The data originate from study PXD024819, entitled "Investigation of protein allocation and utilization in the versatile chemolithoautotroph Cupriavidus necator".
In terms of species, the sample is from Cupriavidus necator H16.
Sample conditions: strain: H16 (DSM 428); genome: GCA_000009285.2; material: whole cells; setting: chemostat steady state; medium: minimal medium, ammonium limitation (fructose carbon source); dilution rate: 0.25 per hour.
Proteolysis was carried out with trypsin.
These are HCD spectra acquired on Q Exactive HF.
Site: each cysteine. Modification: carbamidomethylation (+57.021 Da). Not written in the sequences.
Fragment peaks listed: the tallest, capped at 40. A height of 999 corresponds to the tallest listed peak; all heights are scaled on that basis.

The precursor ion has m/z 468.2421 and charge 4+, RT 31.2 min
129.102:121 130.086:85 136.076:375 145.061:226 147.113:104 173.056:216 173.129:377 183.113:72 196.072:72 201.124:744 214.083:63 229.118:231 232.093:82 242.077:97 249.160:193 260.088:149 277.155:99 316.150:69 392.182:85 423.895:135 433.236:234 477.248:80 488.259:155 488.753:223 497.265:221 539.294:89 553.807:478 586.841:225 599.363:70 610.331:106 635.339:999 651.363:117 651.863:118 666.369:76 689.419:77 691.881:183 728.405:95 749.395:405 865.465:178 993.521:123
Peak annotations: [(147.113, "y1+"), (599.363, "y6+"), (728.405, "y7+"), (865.465, "y8+"), (433.236, "y8++"), (993.521, "y9+"), (497.265, "y9++"), (553.807, "y10++"), (635.339, "y11++"), (423.895, "y11+++"), (691.881, "y12++"), (749.395, "y13++"), (173.056, "b2+"), (260.088, "b3+"), (129.102, "y1-H2O+"), (130.086, "y1-NH3+"), (201.124, "y2-NH3+"), (488.259, "y9-H2O++"), (488.753, "y9-NH3++"), (242.077, "b3-H2O+"), (145.061, "a2+"), (232.093, "a3+"), (229.118, "internal LD"), (249.160, "internal IY-CO"), (277.155, "internal IY"), (316.150, "internal SLD"), (392.182, "internal DIY"), (136.076, "immonium Y")]
Putative peptide: DGSLDIYIQHERPAGAK
Match probability: 0.99
Elemental formula: C81H128N24O27; Precursor mass error: +0.7 ppm; Explained intensity: 81%; Backbone bonds with an ion: 11 of 16; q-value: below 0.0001; Protein: DUF1254 domain-containing protein (H16_B1582, Q0K0V5); Protein positions: 416-432; Taxon: Cupriavidus necator; Precursor neutral mass: 1868.939 Da